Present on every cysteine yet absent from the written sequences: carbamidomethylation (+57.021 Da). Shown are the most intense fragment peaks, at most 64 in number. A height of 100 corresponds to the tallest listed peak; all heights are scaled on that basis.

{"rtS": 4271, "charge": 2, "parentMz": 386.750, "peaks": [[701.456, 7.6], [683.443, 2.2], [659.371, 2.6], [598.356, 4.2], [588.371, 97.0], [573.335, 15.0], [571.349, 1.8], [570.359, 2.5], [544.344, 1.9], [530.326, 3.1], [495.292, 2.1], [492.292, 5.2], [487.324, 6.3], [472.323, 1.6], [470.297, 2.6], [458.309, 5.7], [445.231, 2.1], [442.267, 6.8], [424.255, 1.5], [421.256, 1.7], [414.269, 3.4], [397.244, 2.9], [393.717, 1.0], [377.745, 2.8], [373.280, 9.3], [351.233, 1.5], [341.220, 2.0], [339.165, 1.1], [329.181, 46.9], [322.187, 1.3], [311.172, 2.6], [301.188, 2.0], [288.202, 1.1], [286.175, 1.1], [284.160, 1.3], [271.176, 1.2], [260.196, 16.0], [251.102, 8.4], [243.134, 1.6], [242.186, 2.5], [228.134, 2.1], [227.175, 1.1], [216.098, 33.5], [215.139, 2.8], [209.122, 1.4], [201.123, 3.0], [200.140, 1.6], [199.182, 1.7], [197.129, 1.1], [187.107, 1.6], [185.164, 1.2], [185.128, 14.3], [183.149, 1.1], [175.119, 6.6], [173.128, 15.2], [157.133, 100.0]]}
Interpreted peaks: 157.13 -> a2; 588.37 -> y5; 329.18 -> int. ITN; 216.10 -> int. TN; 260.20 -> y2; 185.13 -> b2; 373.28 -> y3; 701.46 -> y6; 442.27 -> int. ITNL; 487.32 -> y4; 377.75 -> parent-H2O++; 215.14 -> int. IT; 311.17 -> int. ITN-H2O; 470.30 -> y4-NH3; 570.36 -> y5-H2O; 242.19 -> y2-H2O; 683.44 -> y6-H2O; 495.29 -> b5-H2O; 228.13 -> int. NL; 341.22 -> int. NLL; 571.35 -> y5-NH3; 199.18 -> int. LL-CO; 200.14 -> int. NL-CO; 351.23 -> y6++; 286.18 -> b3; 197.13 -> int. IT-H2O; 227.18 -> int. LL
Rank 1: AITNLLK - 99%
Modifications: none
Formula: C35H65N9O10
Calculated monoisotopic mass: 771.4854 Da
Protein match: Uncharacterized protein aq_754 (aq_754, O66956)
Order not fixed by the main ion series: L6-K7

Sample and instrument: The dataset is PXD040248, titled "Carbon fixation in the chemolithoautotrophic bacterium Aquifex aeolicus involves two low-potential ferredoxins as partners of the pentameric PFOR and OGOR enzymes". This one is from Aquifex aeolicus. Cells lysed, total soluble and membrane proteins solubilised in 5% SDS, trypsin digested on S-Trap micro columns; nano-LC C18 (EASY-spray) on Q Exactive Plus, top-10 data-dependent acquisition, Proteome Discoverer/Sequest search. The sample: strain: VF5; material: cells; medium: SME mineral medium with thiosulfate under H2/CO2; time: late exponential phase; extract: total protein extract (5% SDS), S-Trap digestion. Enzyme used for proteolysis: trypsin. How were the ions fragmented? By HCD.